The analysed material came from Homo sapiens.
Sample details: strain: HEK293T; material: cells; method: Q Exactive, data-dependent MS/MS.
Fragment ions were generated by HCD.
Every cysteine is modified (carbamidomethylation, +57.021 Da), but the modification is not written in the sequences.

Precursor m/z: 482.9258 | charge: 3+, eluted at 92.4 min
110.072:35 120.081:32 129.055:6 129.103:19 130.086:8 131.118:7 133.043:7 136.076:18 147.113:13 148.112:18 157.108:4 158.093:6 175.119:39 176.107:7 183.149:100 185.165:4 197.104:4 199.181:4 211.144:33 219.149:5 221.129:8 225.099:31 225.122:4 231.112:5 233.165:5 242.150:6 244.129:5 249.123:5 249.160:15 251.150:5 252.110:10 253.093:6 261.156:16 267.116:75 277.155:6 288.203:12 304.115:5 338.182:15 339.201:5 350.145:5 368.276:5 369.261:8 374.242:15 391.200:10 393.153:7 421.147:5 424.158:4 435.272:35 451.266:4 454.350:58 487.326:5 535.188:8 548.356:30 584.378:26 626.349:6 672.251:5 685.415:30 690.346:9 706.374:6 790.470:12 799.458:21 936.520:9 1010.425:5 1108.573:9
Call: PLQGDHNHLFIR, probability 99%
Modified residues: none
Formula: C65H99N21O17
Cleavages seen: 9 of 11
Protein match: RNA polymerase-associated protein LEO1 (LEO1, Q8WVC0)
Residues: 463-474
Organism: Homo sapiens
Neutral mass: 1445.756 Da
Residues whose order the peaks leave open: P1-L2, G4-D5
Explained peaks:
110.07	immonium H
120.08	immonium F
157.11	y1-H2O
158.09	y1-NH3
175.12	y1
183.15	a2
211.14	b2
225.10	internal-DH-CO
242.15	internal-LQ
251.15	internal-HL
252.11	internal-HN
253.09	internal-DH
288.20	y2
339.20	b3
374.24	internal-LFI
424.16	internal-GDHN
435.27	y3
548.36	y4
685.42	y5
799.46	y6
936.52	y7
1108.57	y9